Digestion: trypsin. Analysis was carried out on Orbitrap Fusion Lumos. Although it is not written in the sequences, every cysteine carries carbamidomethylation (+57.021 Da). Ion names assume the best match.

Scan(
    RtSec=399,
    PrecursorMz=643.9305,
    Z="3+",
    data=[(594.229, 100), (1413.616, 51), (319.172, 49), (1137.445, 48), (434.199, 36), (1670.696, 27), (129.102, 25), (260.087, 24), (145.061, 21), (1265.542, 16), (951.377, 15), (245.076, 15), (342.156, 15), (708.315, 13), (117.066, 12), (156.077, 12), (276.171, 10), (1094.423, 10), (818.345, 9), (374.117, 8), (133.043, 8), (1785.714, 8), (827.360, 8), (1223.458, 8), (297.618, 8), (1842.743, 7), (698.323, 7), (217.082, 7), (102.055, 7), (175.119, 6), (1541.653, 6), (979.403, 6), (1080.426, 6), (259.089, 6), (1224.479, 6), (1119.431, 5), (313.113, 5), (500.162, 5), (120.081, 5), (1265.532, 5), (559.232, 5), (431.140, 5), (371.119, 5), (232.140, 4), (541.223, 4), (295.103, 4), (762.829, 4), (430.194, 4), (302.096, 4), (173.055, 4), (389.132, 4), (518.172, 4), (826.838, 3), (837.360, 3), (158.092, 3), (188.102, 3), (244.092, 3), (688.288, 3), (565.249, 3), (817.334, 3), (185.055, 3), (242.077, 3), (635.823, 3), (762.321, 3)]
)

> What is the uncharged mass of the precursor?
Neutral mass = 3 × (m/z − 1.00728) = 1928.770 Da.

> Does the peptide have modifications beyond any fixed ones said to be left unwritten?
No, nothing to report.

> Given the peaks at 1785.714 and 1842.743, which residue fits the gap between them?
For a gap of 57.029, the match is glycine (G), with residue mass 57.021.

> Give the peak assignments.
102.055 = imm E; 117.066 = a(2); 120.081 = imm F; 133.043 = imm C(cam); 145.061 = b(2); 158.092 = y(1)-NH3; 173.055 = internal-GD; 175.119 = y(1); 217.082 = internal-DE-CO; 232.140 = y(2); 242.077 = b(3)-H2O; 245.076 = internal-DE; 259.089 = internal-EE; 260.087 = b(3); 276.171 = internal-FK; 297.618 = y(5)^2; 302.096 = internal-GDE; 319.172 = y(3); 371.119 = b(4)-H2O; 374.117 = internal-DEE; 389.132 = b(4); 430.194 = internal-KGED; 431.140 = internal-GDEE; 434.199 = y(4); 500.162 = b(5)-H2O; 518.172 = b(5); 594.229 = y(5); 762.321 = y(13)-H2O^2; 762.829 = y(13)-H2O^2 iso1; 818.345 = y(7)-H2O; 826.838 = y(14)-H2O^2; 951.377 = y(8); 979.403 = b(9); 1080.426 = y(9); 1094.423 = b(10); 1119.431 = y(10)-H2O; 1137.445 = y(10); 1223.458 = b(11); 1265.542 = y(11); 1541.653 = y(13); 1670.696 = y(14); 1785.714 = y(15); 1842.743 = y(16)

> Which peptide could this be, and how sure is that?
SGDEEFKGEDELCDSGR [99%]

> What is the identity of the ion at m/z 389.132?
m/z 389.132 is b(4): the first 4 residues (SGDE), charge 1+.

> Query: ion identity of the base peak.
Peak m/z 594.229 -> y(5): the last 5 residues (CDSGR), charge 1+.